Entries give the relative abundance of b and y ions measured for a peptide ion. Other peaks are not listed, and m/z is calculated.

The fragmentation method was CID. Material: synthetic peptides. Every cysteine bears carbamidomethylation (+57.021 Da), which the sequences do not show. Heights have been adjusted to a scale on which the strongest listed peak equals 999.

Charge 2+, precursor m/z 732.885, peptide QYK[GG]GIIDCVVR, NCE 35
274.187 90 y(2)
373.256 70 y(3)
409.232 10 b(6)^2
437.744 10 y(7)^2
533.286 440 y(4)
534.267 250 b(3)
546.761 20 b(8)^2
587.324 519 y(9)^2
591.289 20 b(4)
596.295 40 b(9)^2
645.829 30 b(10)^2
648.313 819 y(5)
668.856 270 y(10)^2
704.373 200 b(5)
761.397 979 y(6)
817.457 70 b(6)
874.482 140 y(7)
931.503 999 y(8)
932.484 420 b(7)
1173.641 110 y(9)
1191.583 10 b(9)
1290.651 50 b(10)

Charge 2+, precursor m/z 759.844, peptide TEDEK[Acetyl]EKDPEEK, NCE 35
276.155 80 y(2)
387.661 10 b(6)^2
475.167 10 b(4)
502.251 809 y(4)
522.764 10 y(8)^2
587.285 50 y(9)^2
617.278 70 y(5)
645.273 160 b(5)
686.791 20 b(11)^2
745.373 60 y(6)
774.315 40 b(6)
874.415 70 y(7)
902.410 20 b(7)
1017.437 999 b(8)
1044.521 40 y(8)
1243.532 140 b(10)
1288.590 20 y(10)
1372.575 60 b(11)

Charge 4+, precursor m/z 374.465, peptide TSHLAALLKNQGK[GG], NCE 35
159.592 40 y(2)^2
189.087 10 b(2)
255.637 130 b(5)^2
261.156 140 y(1)
267.824 150 y(6)^3
280.643 20 y(4)^2
291.156 120 b(6)^2
305.519 350 y(7)^3
312.527 30 b(9)^3
318.177 120 y(2)
326.146 40 b(3)
329.198 140 y(8)^3
344.690 410 y(5)^2
347.698 300 b(7)^2
352.877 20 y(9)^3
390.572 60 y(10)^3
393.228 140 b(11)^3
401.233 999 y(6)^2
404.240 80 b(8)^2
412.235 40 b(12)^3
436.258 50 y(11)^3
439.230 30 b(4)
446.236 90 y(3)
457.775 410 y(7)^2
465.269 270 y(12)^3
468.287 180 b(9)^2
493.293 230 y(8)^2
510.267 90 b(5)
525.309 30 b(10)^2
528.812 30 y(9)^2
560.279 40 y(4)
581.304 280 b(6)
589.338 10 b(11)^2
688.374 40 y(5)
694.388 80 b(7)
801.458 10 y(6)

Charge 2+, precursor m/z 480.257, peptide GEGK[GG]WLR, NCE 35
175.119 150 y(1)
187.071 60 b(2)
243.619 20 b(4)^2
244.093 20 b(3)
288.203 999 y(2)
358.714 70 y(4)^2
387.224 490 y(5)^2
393.201 10 b(6)^2
451.746 270 y(6)^2
474.282 280 y(3)
486.231 40 b(4)
672.310 280 b(5)
716.420 70 y(4)
773.442 220 y(5)
785.394 130 b(6)

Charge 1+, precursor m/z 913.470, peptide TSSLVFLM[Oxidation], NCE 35
279.137 75 y(2)
389.203 21 b(4)
426.206 999 y(3)
488.271 183 b(5)
525.274 193 y(4)
635.340 526 b(6)
638.358 64 y(5)
725.390 193 y(6)
748.424 967 b(7)

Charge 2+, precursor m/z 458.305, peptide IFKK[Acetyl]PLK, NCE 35
147.113 70 y(1)
260.197 80 y(2)
261.160 260 b(2)
328.710 150 b(5)^2
357.250 170 y(3)
385.252 60 b(6)^2
389.255 20 b(3)
401.763 719 y(6)^2
527.355 20 y(4)
559.360 100 b(4)
655.450 999 y(5)
656.413 230 b(5)
769.497 160 b(6)
802.519 260 y(6)

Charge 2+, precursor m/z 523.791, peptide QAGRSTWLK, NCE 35
260.197 166 y(2)
424.243 250 y(7)^2
446.276 83 y(3)
450.738 333 b(8)^2
459.761 583 y(8)^2
500.258 166 b(5)
601.305 83 b(6)
787.385 416 b(7)
847.478 166 y(7)
900.469 999 b(8)
918.516 250 y(8)

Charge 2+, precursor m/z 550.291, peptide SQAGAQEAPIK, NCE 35
216.098 330 b(2)
260.197 10 y(2)
287.135 170 b(3)
344.156 30 b(4)
357.250 350 y(3)
415.194 100 b(5)
428.287 200 y(4)
442.745 70 y(9)^2
506.775 60 y(10)^2
543.252 30 b(6)
557.329 80 y(5)
672.295 130 b(7)
685.388 230 y(6)
743.332 250 b(8)
756.425 100 y(7)
813.446 519 y(8)
884.484 999 y(9)
953.469 120 b(10)

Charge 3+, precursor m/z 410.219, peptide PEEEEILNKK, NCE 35
147.113 60 y(1)
195.129 30 y(3)^2
227.103 140 b(2)
251.671 210 y(4)^2
275.208 30 y(2)
308.213 799 y(5)^2
356.145 190 b(3)
372.734 519 y(6)^2
389.251 609 y(3)
437.256 80 y(7)^2
485.188 390 b(4)
501.777 240 y(8)^2
502.335 999 y(4)
541.772 60 b(9)^2
566.298 490 y(9)^2
614.230 679 b(5)
615.419 300 y(5)
727.314 220 b(6)
744.461 10 y(6)
954.441 10 b(8)

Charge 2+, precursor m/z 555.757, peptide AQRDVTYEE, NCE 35
200.103 20 b(2)
277.103 200 y(2)
356.204 70 b(3)
417.709 50 b(7)^2
440.166 240 y(3)
456.209 10 y(7)^2
471.231 60 b(4)
482.230 899 b(8)^2
520.238 20 y(8)^2
541.214 190 y(4)
570.299 410 b(5)
640.282 20 y(5)
671.347 559 b(6)
755.309 40 y(6)
834.410 999 b(7)
911.411 90 y(7)
963.453 639 b(8)